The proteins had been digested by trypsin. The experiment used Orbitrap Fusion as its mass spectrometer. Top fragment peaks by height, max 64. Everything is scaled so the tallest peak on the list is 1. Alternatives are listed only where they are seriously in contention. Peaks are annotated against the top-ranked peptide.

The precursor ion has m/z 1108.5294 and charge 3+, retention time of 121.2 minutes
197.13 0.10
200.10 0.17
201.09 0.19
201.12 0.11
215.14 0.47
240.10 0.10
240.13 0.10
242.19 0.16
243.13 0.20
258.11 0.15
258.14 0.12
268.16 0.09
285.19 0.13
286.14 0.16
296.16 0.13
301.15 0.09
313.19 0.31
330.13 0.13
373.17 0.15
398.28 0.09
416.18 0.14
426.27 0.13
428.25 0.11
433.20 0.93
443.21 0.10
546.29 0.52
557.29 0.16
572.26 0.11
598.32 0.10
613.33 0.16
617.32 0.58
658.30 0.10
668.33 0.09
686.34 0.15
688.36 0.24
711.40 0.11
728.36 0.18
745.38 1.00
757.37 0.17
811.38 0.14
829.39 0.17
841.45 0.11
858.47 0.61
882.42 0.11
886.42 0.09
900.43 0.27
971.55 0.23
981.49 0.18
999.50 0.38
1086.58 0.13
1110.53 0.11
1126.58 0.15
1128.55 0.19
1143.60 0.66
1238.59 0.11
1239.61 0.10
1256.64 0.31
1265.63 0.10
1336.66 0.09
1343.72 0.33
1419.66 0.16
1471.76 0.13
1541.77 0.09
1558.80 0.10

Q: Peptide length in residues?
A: Residues: 33.

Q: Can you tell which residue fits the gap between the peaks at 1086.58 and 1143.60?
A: A gap of 57.02 fits glycine (G), residue mass 57.02.

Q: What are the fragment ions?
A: 200.10 [int(GAA)] | 201.09 [int(AE)] | 201.12 [int(SL)] | 215.14 [a2] | 240.10 [int(EQ-H2O)] | 240.13 [int(EK-H2O)] | 242.19 [int(LK)] | 243.13 [b2] | 258.11 [int(EQ)] | 258.14 [int(EK)] | 286.14 [int(LGD)] | 296.16 [b3-H2O] | 301.15 [int(KGD)] | 313.19 [int(LGAA)] | 330.13 [int(AEE)] | 373.17 [int(SLGD)] | 416.18 [y4-NH3] | 433.20 [y4] | 443.21 [b4] | 546.29 [y5] | 572.26 [b5] | 617.32 [y6] | 688.36 [y7] | 728.36 [y8-NH3] | 745.38 [y8] | 811.38 [b7-H2O] | 829.39 [b7] | 841.45 [y9-NH3] | 858.47 [y9] | 882.42 [b8-H2O] | 900.43 [b8] | 971.55 [y10] | 981.49 [b9-H2O] | 999.50 [b9] | 1086.58 [y11] | 1110.53 [b10-H2O] | 1126.58 [y12-NH3] | 1128.55 [b10] | 1143.60 [y12] | 1238.59 [b11-H2O] | 1343.72 [y14] | 1419.66 [b12] | 1471.76 [y16] | 1541.77 [y17-NH3] | 1558.80 [y17]

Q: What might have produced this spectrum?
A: EIAEEKEAVEQYGSSDSGASLGDILGAALKGDN (prob. 0.99)

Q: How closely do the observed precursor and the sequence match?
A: The error is -0.7 ppm, given a calculated m/z of 1108.5302.